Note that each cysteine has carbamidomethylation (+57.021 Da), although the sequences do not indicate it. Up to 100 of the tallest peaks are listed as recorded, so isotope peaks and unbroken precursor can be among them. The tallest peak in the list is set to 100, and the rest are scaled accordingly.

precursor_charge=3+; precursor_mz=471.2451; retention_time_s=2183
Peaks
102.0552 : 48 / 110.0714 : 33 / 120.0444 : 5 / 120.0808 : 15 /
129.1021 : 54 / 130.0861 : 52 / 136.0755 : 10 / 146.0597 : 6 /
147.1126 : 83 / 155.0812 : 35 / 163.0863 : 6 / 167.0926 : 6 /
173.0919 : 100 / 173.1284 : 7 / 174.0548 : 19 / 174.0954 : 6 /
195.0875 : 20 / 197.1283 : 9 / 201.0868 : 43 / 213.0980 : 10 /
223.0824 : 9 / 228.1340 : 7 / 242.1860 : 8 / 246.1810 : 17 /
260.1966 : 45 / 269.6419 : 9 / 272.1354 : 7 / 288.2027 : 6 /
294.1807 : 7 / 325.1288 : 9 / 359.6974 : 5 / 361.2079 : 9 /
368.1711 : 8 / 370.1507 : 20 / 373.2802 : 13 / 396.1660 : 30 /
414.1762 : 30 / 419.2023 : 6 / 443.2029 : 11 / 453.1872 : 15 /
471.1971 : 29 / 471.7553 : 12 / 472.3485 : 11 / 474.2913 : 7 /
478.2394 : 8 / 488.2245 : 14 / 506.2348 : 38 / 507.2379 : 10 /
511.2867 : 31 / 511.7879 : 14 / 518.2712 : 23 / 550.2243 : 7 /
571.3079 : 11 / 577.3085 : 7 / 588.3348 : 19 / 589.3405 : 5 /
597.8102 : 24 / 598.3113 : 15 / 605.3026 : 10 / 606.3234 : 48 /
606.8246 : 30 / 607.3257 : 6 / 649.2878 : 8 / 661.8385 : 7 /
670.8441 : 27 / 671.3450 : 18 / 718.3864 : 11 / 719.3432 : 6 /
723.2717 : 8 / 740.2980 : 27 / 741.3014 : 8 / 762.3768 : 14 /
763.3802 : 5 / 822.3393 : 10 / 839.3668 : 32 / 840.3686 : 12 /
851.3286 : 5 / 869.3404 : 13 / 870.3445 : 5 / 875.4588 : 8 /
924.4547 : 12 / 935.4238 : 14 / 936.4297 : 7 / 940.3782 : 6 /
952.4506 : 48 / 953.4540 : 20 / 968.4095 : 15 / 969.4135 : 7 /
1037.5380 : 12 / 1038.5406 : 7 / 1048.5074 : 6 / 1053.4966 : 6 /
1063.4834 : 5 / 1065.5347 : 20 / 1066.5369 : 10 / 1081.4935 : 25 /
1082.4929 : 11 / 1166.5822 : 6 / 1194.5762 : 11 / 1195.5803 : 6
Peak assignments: 147.1126: y1, 260.1966: y2, 373.2802: y3, 511.2867: y8 2+, 606.3234: y9 2+, 670.8441: y10 2+, 201.0868: b2, 940.3782: b7, 129.1021: y1-H2O, 130.0861: y1-NH3, 242.1860: y2-H2O, 597.8102: y9-NH3 2+, 661.8385: y10-H2O 2+, 173.0919: a2, 550.2243: int(YRDD), 102.0552: Imm-E, 136.0755: Imm-Y, 174.0954: a2 isotope, 511.7879: y8 2+ isotope, 598.3113: y9-NH3 2+ isotope, 606.8246: y9 2+ isotope, 607.3257: y9 2+ 2nd isotope, 671.3450: y10 2+ isotope
Rank 1: AEW(+3.99)YRDDVLLK
Match confidence: 0.90
Molecular formula: C64H98N16O20
Calculated mass: 1410.7143 Da
Error: -0.6 ppm
Cleavages seen: 7 of 10
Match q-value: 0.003
Protein's organism: Homo sapiens
Observed mass: 1410.713 Da
Residues whose order the peaks leave open: Y4-D7

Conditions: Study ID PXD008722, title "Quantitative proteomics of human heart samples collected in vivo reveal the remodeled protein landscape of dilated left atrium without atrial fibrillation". This one is from Homo sapiens. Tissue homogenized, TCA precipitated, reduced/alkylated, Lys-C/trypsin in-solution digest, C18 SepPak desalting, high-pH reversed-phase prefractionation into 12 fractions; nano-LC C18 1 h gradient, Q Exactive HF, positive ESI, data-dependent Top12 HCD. Sample details: material: right atrium biopsy; clinical group: mitral valve regurgitation; fraction: 12. Digestion: trypsin. Tandem mass spectra were obtained by HCD.